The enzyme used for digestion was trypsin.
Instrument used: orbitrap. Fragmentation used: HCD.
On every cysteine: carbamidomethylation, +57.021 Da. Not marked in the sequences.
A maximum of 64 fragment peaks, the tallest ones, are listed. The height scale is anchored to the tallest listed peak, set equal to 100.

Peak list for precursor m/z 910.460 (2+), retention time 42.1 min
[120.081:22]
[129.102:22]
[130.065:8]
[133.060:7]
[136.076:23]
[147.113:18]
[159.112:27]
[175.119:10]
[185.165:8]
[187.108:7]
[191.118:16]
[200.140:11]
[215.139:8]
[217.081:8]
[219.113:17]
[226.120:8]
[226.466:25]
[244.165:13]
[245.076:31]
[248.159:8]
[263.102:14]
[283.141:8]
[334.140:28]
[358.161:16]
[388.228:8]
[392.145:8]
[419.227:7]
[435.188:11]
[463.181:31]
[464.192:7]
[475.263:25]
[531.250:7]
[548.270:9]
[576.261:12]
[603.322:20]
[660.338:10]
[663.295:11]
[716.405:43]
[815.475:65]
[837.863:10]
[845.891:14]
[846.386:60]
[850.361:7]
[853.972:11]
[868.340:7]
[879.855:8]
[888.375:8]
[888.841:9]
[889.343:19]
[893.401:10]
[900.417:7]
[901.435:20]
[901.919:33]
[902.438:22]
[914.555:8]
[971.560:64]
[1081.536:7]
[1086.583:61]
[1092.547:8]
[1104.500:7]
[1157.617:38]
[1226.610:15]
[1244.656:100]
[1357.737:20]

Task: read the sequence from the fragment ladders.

With m/z 910.460 and charge 2+, the precursor has a neutral mass of 1818.905 Da.

Reading the y ions from the C-terminus, with water plus a proton (19.018) as the start:
y1 175.119: +156.101 = R
y3 388.228: +213.109 = maybe G + R, or N + V; order not shown
y4 475.263: +87.035 = S
y5 603.322: +128.059 = Q
y6 716.405: +113.083 = L/I
y7 815.475: +99.070 = V
y8 914.555: +99.080 = V
y9 971.560: +57.005 = G
y10 1086.583: +115.023 = D
y11 1157.617: +71.034 = A
y12 1244.656: +87.039 = S
y13 1357.737: +113.081 = L/I
Remaining mass between the last y ion and MH+: 462.18 = an open gap

b fragments, read from the N-terminus, starting with one proton (1.007):
b2 219.113: +218.106 = maybe A + F; order not shown
b3 334.140: +115.027 = D
b4 463.181: +129.041 = E
b5 576.261: +113.080 = L/I
b6 663.295: +87.034 = S
b? 1104.500: +441.205 = an open gap

Putting the steps together: [gap 218.106]DELSADGVVLQS[gap 213.109]R. This is not a full sequence. L stands for leucine or isoleucine, which have the same mass.

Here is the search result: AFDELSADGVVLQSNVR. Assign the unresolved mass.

AF weighs 218.106, for the gap of 218.106.
NV weighs 213.111, for the gap of 213.109.
The whole peptide comes to 1818.911 Da, against 1818.905 measured.

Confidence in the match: 99%
Fragment annotation:
| m/z | ion |
|---|---|
| 120.081 | imm(F) |
| 175.119 | y1 |
| 191.118 | a2 |
| 217.081 | internal DE-CO |
| 219.113 | b2 |
| 245.076 | internal DE |
| 263.102 | internal FD |
| 334.140 | b3 |
| 358.161 | internal DEL |
| 388.228 | y3 |
| 392.145 | internal FDE |
| 435.188 | a4 |
| 463.181 | b4 |
| 475.263 | y4 |
| 548.270 | a5 |
| 576.261 | b5 |
| 603.322 | y5 |
| 663.295 | b6 |
| 716.405 | y6 |
| 815.475 | y7 |
| 888.375 | b9-H2O |
| 914.555 | y8 |
| 971.560 | y9 |
| 1086.583 | y10 |
| 1104.500 | b11 |
| 1157.617 | y11 |
| 1244.656 | y12 |
| 1357.737 | y13 |